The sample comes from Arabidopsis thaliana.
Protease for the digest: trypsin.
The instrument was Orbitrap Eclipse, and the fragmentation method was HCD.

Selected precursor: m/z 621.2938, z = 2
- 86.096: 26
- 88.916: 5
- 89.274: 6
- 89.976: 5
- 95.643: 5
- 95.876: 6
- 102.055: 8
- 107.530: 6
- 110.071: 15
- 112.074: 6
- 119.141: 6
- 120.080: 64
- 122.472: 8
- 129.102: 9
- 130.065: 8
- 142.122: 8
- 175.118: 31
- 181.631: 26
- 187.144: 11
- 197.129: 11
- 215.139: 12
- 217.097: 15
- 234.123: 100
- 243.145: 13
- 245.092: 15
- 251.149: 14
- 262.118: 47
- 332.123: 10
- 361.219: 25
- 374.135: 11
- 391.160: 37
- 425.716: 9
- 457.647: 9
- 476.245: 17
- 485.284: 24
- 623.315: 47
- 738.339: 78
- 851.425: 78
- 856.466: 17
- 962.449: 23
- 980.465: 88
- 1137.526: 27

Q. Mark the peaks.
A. 175.118: y1 +R, 361.219: y3 +SV, 476.245: y4 +D, 623.315: y5 +F, 738.339: y6 +D, 851.425: y7 +I, 980.465: y8 +E, 262.118: b2 +NF, 391.160: b3 +E, 962.449: y8-H2O, 245.092: b2-NH3, 374.135: b3-NH3, 234.123: a2, 86.096: imm L/I, 102.055: imm E, 120.080: imm F

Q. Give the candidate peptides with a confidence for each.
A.
1) NFEIDFDSVR: 99%

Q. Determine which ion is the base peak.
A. At m/z 234.123: a2, corresponding to the first 2 residues (NF), charge 1+, minus CO.

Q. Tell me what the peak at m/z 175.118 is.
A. m/z 175.118: y1, the last residue (R), charge 1+.

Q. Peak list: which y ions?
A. y1, y3, y4, y5, y6, y7 and y8.

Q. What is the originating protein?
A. Cystine lyase CORI3 (CORI3, Q9SUR6), residues 158 to 167; the same sequence is also encoded elsewhere (other genes: 1).